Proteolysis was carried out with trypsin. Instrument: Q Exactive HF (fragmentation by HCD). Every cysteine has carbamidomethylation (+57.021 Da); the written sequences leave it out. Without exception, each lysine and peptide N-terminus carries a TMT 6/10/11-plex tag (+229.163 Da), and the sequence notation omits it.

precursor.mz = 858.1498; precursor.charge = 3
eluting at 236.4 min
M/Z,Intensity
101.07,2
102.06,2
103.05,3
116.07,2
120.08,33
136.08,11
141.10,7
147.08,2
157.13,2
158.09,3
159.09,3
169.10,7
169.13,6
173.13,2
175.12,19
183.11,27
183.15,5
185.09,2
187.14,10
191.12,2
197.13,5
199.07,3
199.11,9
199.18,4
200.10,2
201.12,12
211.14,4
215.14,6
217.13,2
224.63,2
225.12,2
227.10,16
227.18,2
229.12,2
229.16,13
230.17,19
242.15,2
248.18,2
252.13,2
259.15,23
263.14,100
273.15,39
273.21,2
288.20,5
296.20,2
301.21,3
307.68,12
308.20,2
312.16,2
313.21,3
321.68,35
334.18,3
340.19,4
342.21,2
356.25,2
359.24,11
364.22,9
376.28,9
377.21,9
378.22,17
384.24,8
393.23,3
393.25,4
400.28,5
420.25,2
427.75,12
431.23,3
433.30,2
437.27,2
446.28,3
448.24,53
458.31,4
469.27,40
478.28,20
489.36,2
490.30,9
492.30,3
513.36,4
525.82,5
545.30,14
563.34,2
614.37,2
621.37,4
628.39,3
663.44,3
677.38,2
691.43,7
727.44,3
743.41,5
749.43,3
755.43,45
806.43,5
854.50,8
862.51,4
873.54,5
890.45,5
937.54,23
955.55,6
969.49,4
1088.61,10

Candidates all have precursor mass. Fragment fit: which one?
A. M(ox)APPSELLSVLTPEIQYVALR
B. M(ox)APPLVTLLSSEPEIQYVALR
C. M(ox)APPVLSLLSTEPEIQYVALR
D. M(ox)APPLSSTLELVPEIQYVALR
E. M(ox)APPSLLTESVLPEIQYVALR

Choice B (M(ox)APPLVTLLSSEPEIQYVALR). In terms of matched b and y ions, the counts are 11 for A, 14 for B, 12 for C, 12 for D and 12 for E.

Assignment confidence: high, 99%
Peaks accounted for:
101.07 → imm(Q)
102.06 → imm(E)
136.08 → imm(Y)
158.09 → y1-NH3
175.12 → y1
230.17 → tag ion
288.20 → y2
308.20 → int PPL
334.18 → int YVA
340.19 → int PEI
342.21 → y3-NH3
359.24 → y3
377.21 → b1
384.24 → b2-CH4SO
420.25 → a2
448.24 → b2
458.31 → y4
545.30 → b3
621.37 → y5
691.43 → b5-CH4SO
727.44 → a5
749.43 → y6
755.43 → b5
854.50 → b6
862.51 → y7
937.54 → b7-H2O
955.55 → b7
1088.61 → y9